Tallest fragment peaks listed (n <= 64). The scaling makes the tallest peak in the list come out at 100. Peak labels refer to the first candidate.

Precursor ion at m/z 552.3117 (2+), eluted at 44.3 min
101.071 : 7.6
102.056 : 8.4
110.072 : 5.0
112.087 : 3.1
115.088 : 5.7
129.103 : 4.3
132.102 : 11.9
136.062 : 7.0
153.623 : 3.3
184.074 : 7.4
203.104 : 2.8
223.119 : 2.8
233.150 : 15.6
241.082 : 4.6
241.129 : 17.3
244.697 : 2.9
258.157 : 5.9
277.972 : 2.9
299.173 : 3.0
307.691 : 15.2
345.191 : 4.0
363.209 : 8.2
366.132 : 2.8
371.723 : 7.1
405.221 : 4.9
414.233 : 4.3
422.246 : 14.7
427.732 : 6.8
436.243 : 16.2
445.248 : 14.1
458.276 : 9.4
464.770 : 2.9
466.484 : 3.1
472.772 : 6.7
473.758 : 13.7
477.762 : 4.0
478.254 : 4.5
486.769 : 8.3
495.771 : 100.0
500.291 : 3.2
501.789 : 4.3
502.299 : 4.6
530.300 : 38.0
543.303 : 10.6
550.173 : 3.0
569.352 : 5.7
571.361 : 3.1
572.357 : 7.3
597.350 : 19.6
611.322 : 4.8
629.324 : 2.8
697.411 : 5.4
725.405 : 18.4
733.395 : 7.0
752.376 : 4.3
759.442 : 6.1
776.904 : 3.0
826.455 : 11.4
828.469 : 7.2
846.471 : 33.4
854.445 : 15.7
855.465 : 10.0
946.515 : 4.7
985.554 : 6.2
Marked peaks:
| m/z | ion |
|---|---|
| 132.102 | y1 +L |
| 233.150 | y2 +T |
| 759.442 | y6 |
| 846.471 | y7 +S |
| 501.789 | y8^2 +R |
| 258.157 | b2 +TR |
| 345.191 | b3 +S |
| 458.276 | b4 +L |
| 307.691 | b5^2 +R |
| 371.723 | b6^2 +Q |
| 436.243 | b7^2 +E |
| 486.769 | b8^2 +T |
| 629.324 | y5-NH3 |
| 828.469 | y7-H2O |
| 985.554 | y8-NH3 |
| 241.129 | b2-NH3 |
| 597.350 | b5-NH3 |
| 299.173 | b5-NH3^2 |
| 725.405 | b6-NH3 |
| 363.209 | b6-NH3^2 |
| 854.445 | b7-NH3 |
| 427.732 | b7-NH3^2 |
| 477.762 | b8-H2O^2 |
| 478.254 | b8-NH3^2 |
| 543.303 | prec-H2O^2 |
| 101.071 | imm. Q |
| 102.056 | imm. E |
| 112.087 | imm. R-NH3 |
Peptide: TRSLRQETL
P(correct): 99%
Modified residues: none
Theoretical neutral mass: 1102.6095 Da
Precursor mass error: -0.6 ppm
Cleavages seen: 8 of 8
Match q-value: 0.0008
Protein: Gametocyte-specific factor 1 (GTSF1, Q8WW33)
Position in protein: 85-93
Species: Homo sapiens
Order taken from the database: none

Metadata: The analysed material came from Homo sapiens. Sample conditions: material: peripheral blood mononuclear cells; clinical group: acute myeloid leukemia; extract: HLA-bound peptides (immunoprecipitation). No digest: the peptides were measured without adding a protease. Fragmentation | HCD.